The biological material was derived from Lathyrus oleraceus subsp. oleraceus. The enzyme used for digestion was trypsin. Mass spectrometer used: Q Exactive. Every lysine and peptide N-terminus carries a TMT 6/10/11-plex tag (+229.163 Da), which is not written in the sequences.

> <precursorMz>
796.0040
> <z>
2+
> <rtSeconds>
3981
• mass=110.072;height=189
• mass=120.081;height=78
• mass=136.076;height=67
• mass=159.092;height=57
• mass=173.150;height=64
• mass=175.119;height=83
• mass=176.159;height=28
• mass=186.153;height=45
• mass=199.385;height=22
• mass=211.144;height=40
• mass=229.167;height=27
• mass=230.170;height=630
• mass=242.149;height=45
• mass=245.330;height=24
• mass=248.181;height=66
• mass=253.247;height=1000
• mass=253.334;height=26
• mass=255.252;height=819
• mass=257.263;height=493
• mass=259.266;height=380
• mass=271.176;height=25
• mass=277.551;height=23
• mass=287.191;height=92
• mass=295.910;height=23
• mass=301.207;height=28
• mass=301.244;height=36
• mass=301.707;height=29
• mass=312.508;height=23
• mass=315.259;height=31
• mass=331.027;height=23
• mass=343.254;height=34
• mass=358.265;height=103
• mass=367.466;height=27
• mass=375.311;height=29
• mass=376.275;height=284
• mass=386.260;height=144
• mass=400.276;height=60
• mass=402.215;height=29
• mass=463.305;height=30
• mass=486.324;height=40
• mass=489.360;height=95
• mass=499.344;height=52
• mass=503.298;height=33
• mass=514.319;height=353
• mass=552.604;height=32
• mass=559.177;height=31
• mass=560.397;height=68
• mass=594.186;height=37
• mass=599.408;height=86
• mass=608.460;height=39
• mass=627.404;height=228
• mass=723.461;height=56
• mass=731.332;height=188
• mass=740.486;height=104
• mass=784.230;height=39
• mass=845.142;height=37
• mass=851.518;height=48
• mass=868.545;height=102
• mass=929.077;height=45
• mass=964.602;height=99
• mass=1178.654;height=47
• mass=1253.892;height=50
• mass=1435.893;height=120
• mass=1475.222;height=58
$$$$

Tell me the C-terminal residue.
Residue: lysine (K).

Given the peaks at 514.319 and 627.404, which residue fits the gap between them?
Here the gap is 113.085, a match for leucine or isoleucine (L/I) with its residue mass of 113.084.

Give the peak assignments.
  376.275 y1 +K
  489.360 y2 +L
  560.397 y3 +A
  723.461 y4 +Y
  851.518 y5 +Q
  964.602 y6 +I
  287.191 b1 +G
  386.260 b2 +V
  514.319 b3 +Q
  627.404 b4 +I
  740.486 b5 +I
  868.545 b6 +Q
  358.265 a2
  486.324 a3
  599.408 a4
  136.076 Y immonium
  230.170 cleaved tag

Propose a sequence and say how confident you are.
GVQIIQYALK
Certainty: 99%
Next best: n/a

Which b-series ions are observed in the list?
b1, b2, b3, b4, b5 and b6.

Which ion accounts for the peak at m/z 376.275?
Identity of m/z 376.275: y1 - the last residue (K), charge 1+.

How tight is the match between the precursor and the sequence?
Referenced to the computed m/z of 796.0028, the error is +1.5 ppm.